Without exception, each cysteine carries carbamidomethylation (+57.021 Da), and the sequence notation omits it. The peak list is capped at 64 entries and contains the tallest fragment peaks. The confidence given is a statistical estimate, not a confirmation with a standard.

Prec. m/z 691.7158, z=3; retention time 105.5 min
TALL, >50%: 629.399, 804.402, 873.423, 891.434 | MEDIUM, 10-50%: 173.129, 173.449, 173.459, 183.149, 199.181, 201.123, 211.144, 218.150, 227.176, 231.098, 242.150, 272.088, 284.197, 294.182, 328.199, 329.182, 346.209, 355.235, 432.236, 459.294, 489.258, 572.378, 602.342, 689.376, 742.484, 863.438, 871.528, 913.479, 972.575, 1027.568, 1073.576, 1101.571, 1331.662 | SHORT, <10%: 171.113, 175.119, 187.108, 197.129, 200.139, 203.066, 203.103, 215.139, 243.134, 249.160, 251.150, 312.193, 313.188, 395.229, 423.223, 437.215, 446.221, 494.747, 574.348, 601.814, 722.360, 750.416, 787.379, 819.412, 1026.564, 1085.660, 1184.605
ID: RFQGLSDSPLTELGIIQAK
Assignment confidence: 99%
PTMs: none; Molecular formula: C92H153N25O29; Calculated monoisotopic mass: 2072.1266 Da; Error: -0.5 ppm; Cleavages seen: 15 of 18; Organism: Fusobacterium nucleatum
Labelled peaks: b8 at 891.434, b7 at 804.402, y6 at 629.399, b8-H2O at 873.423, b5 at 602.342, y4 at 459.294, y7 at 742.484, internal-PLT-H2O at 294.182, y9 at 972.575, b10 at 1101.571, y3 at 346.209, internal-IQ at 242.150, a10 at 1073.576, y3-NH3 at 329.182, internal-PL-CO at 183.149, internal-II-CO at 199.181, y2 at 218.150, b4 at 489.258, internal-TE at 231.098, y3-H2O at 328.199, y8 at 871.528, internal-LGI at 284.197, a8 at 863.438, b6 at 689.376, b12 at 1331.662, y5 at 572.378, internal-PL at 211.144, b3 at 432.236, y2-NH3 at 201.123, internal-IIQ at 355.235, internal-II at 227.176, b11-H2O at 1184.605, internal-GL at 171.113, internal-LT at 215.139, internal-TE-CO at 203.103, b7-NH3 at 787.379, b8-H2O 2+ at 437.215, a5 at 574.348, b11 2+ at 601.814, y2-H2O at 200.139, internal-IQA at 313.188, b8 2+ at 446.221, internal-SD at 203.066, internal-LT-H2O at 197.129, b9 2+ at 494.747, y10 at 1085.660, internal-PLT at 312.193, internal-EL at 243.134

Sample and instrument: Sampled organism(s): Fusobacterium nucleatum subsp. nucleatum ATCC 23726. Conditions of this sample: strain: ATCC 23726; material: cells; genome: NZ_CP028109.1. Proteins were proteolysed with trypsin. MS/MS on Orbitrap Fusion, fragmentation by HCD.